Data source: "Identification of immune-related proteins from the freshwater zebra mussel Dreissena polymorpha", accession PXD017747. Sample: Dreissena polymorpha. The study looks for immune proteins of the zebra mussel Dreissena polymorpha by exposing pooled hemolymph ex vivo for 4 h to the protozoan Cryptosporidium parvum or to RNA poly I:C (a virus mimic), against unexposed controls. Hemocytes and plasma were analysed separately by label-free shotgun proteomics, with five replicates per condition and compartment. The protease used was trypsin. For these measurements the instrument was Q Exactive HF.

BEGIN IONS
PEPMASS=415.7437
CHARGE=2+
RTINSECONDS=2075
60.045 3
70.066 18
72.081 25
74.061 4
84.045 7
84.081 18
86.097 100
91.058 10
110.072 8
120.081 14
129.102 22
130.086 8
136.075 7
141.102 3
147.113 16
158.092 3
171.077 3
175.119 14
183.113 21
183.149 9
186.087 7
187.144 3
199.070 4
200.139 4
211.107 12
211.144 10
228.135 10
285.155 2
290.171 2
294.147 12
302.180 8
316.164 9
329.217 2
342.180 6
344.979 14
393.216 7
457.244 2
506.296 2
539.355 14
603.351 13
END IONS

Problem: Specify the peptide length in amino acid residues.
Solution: Number of residues: 7.

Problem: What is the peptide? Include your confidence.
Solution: LNPLVM[Oxidation]K (almost certain, 99%)

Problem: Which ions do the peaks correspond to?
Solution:
mz,ion
86.097,immonium L/I
72.081,immonium V
129.102,y1-H2O
70.066,immonium P
84.081,immonium K-NH3
147.113,y1
539.355,y5-CH4SO
603.351,y5
294.147,y2
211.107,b2-NH3
228.135,b2
211.144,int PL
183.149,int PL-CO
130.086,y1-NH3
302.180,y5++
393.216,y3
200.139,a2
329.217,y3-CH4SO
506.296,y4
457.244,int PLVM[Oxidation]